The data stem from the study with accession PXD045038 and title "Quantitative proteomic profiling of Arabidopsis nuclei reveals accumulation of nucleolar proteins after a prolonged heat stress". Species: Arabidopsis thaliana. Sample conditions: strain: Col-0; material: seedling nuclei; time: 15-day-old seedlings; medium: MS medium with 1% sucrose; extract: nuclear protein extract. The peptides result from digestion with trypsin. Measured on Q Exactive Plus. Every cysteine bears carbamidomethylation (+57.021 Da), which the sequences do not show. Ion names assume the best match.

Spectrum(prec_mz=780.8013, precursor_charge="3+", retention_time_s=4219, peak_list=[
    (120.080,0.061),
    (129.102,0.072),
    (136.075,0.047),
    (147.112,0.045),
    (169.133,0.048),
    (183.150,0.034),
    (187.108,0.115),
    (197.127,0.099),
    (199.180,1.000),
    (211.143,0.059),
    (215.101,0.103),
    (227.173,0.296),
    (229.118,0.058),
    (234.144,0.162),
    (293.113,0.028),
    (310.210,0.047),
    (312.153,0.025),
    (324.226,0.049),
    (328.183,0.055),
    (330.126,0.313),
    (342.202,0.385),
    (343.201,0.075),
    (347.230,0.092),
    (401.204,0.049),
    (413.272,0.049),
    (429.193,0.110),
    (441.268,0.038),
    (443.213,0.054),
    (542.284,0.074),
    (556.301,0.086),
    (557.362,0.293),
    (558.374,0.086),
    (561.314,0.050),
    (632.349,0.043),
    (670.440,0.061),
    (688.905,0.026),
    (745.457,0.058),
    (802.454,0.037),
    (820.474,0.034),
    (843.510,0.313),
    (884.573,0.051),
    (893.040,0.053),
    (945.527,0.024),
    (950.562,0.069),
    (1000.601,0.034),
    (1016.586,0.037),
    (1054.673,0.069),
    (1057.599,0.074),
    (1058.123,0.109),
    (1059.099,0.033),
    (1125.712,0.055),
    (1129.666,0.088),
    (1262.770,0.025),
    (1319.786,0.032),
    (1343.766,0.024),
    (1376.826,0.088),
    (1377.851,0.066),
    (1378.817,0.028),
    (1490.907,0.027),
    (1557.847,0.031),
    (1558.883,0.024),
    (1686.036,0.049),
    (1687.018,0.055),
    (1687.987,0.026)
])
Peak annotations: 129.102 is y1-H2O; 147.112 is y1; 169.133 is int VP-CO; 197.127 is int VP; 199.180 is a2; 211.143 is int LP; 215.101 is int DV; 227.173 is b2; 229.118 is int ID; 234.144 is y2; 310.210 is int PVI; 312.153 is int DVP; 324.226 is int ILP; 328.183 is int IDV; 330.126 is int DVD; 342.202 is b3; 347.230 is y3; 413.272 is a4; 429.193 is int DVDV; 441.268 is b4; 443.213 is int IDVD; 556.301 is b5; 557.362 is y5; 670.440 is y6; 688.905 is y14++; 745.457 is y15++; 843.510 is y17++; 884.573 is y8; 893.040 is y18++; 950.562 is y19++; 1054.673 is y10; 1057.599 is y21++; 1125.712 is y11; 1262.770 is y12; 1319.786 is y13; 1376.826 is y14; 1557.847 is b16; 1686.036 is y17
Candidate: LIDVDVPVIGGHAGITILPLLSK
ID confidence: very high
PTMs: none; Molecular formula: C109H186N26O30; Calculated monoisotopic mass: 2339.3828 Da; Error: -0.3 ppm; Cleavages seen: 18 of 22; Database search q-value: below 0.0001; Measured neutral mass: 2339.382 Da